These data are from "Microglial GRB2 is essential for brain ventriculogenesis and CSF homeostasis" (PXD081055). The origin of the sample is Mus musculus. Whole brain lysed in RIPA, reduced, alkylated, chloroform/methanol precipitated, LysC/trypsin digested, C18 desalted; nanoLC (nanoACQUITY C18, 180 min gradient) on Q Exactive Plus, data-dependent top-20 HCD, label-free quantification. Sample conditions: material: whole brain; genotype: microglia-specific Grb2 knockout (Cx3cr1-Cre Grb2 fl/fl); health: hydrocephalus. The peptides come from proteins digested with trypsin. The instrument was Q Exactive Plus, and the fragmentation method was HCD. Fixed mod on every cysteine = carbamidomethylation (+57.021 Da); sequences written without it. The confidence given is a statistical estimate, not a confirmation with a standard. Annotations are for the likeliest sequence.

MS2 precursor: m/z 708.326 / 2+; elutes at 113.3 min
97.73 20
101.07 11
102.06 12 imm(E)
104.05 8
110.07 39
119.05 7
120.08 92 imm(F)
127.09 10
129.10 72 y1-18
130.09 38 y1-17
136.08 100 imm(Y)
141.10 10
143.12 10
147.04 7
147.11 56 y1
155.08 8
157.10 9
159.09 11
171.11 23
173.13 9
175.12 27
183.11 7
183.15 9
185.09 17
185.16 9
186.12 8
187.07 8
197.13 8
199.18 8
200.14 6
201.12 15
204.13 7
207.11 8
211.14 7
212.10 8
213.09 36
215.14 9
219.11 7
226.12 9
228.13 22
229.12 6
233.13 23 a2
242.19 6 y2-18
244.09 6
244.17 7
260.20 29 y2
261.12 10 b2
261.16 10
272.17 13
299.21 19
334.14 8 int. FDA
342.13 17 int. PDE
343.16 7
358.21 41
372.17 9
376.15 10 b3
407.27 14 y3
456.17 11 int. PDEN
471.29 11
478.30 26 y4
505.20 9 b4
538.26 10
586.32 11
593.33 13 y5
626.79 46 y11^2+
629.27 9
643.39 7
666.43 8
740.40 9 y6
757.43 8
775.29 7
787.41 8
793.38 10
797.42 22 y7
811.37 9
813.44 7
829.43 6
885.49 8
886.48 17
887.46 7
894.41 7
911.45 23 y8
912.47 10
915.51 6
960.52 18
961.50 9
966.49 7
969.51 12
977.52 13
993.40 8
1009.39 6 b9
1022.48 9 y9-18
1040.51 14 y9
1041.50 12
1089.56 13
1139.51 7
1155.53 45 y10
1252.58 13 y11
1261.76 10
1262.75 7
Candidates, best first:
* YPDENGFDAFLK: 0.99
Chemical formula: C66H90N14O21
Share of listed intensity explained: 47%
Probable second peptide in the scan: LGGVEFNIDLPNK (2+), giving b2 = 171.11, b3 = 228.13, y2 = 261.16, y3 = 358.21, y4 = 471.29, y8 = 960.52, y9 = 1089.56